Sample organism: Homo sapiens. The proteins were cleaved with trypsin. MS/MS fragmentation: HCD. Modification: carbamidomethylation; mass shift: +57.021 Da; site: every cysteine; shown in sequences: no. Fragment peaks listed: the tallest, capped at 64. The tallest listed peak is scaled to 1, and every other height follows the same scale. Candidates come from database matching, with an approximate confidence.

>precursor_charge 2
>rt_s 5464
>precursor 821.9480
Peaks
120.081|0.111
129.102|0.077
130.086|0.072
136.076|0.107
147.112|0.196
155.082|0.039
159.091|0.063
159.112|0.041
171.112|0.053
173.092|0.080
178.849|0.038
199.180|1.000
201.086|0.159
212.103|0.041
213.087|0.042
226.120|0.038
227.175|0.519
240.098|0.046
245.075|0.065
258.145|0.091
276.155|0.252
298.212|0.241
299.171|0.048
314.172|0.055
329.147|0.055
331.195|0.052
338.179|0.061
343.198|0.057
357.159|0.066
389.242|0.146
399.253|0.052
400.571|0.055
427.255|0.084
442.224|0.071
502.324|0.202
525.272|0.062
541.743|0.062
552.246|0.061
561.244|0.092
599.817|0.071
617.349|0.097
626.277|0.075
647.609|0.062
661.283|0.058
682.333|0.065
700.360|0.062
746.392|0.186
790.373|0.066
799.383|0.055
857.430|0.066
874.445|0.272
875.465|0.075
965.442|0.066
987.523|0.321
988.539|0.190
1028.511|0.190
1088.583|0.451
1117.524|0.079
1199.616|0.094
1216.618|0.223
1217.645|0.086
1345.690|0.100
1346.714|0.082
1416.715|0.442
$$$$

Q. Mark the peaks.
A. y1-H2O+ = 129.10 | y1-NH3+ = 130.09 | y1+ = 147.11 | int. AE-CO = 173.09 | a2+ = 199.18 | int. AE = 201.09 | b2+ = 227.18 | int. EN[Deamidated] = 245.08 | y2-H2O+ = 258.15 | y2+ = 276.16 | b3+ = 298.21 | int. IAE = 314.17 | int. AEQ = 329.15 | int. QTL = 343.20 | y3+ = 389.24 | b4+ = 427.26 | y4+ = 502.32 | y10-H2O++ = 599.82 | y5+ = 617.35 | y12-NH3++ = 700.36 | y6+ = 746.39 | y7-NH3+ = 857.43 | y7+ = 874.45 | y8+ = 987.52 | y9+ = 1088.58 | y10-NH3+ = 1199.62 | y11+ = 1345.69 | y12+ = 1416.72

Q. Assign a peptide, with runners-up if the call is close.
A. LIAEQTLQEN[Deamidated]LIEK 99%

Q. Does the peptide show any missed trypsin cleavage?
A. None present.

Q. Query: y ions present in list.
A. y1, y2, y3, y4, y5, y6, y7, y8, y9, y11 and y12.